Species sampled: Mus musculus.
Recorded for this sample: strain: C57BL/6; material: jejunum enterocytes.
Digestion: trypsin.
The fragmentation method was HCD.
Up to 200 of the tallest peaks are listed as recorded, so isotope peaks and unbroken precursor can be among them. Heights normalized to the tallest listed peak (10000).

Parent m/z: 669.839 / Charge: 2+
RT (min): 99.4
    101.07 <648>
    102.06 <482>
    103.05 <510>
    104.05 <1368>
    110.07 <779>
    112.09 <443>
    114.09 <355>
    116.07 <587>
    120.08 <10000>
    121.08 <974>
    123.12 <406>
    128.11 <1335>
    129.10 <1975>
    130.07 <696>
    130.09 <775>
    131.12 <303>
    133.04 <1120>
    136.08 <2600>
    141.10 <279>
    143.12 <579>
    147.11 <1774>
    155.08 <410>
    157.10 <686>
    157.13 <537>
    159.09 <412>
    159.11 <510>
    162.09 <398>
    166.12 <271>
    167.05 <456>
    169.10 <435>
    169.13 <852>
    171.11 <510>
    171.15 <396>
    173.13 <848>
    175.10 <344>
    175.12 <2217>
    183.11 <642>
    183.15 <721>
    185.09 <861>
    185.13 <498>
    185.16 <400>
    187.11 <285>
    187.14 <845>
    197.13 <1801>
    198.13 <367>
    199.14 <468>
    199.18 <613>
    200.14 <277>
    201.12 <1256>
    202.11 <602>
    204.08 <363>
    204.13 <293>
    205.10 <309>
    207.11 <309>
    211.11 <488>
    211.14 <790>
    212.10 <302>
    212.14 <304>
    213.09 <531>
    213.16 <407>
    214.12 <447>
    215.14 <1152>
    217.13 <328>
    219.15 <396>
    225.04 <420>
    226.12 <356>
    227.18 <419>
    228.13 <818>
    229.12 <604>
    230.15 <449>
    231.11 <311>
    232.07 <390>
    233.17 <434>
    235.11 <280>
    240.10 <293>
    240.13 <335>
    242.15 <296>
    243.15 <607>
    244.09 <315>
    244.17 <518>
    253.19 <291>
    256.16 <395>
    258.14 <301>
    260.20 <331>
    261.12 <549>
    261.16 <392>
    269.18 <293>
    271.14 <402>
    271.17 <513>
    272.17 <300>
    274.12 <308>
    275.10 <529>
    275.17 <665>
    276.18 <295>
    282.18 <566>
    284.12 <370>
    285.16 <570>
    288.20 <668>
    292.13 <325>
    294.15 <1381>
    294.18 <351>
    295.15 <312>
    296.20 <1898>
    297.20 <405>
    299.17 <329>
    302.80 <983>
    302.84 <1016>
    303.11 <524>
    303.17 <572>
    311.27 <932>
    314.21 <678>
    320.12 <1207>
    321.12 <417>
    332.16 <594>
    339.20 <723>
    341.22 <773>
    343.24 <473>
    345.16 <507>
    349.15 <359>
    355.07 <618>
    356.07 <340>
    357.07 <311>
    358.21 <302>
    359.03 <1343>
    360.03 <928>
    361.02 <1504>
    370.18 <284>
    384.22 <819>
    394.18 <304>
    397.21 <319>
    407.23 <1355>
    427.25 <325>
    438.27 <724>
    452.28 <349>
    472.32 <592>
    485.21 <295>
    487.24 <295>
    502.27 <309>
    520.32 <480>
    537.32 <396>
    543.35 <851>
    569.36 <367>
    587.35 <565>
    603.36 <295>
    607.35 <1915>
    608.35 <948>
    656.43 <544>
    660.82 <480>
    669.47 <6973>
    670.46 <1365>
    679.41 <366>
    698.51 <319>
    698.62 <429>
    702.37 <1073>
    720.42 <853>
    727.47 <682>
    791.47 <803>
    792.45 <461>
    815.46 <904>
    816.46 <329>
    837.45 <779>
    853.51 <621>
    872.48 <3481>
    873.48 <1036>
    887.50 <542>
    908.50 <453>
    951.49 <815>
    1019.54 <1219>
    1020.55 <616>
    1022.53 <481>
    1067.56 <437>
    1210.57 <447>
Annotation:
m/z 175.12: y1
m/z 288.20: y2
m/z 472.32: y4
m/z 587.35: y5
m/z 702.37: y6
m/z 815.46: y7
m/z 872.48: y8
m/z 1019.54: y9
m/z 320.12: b3
m/z 271.17: y2-NH3
m/z 292.13: a3
m/z 660.82: prec-H2O 2+
m/z 112.09: R-NH3 immonium
m/z 120.08: F immonium
m/z 121.08: F immonium M+1
m/z 816.46: y7 M+1
m/z 873.48: y8 M+1
m/z 1020.55: y9 M+1
Putative peptide: DGFFGLDDALLR (99%)
Modified residues: none
Elemental formula: C61H91N15O19
Monoisotopic mass: 1337.6616 Da
Explained intensity: 21%
Cleavages seen: 8 of 11
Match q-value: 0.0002
Protein's organism: Mus musculus
Measured neutral mass: 1337.663 Da
Residues the ladder does not order: D1-F3, A9-L10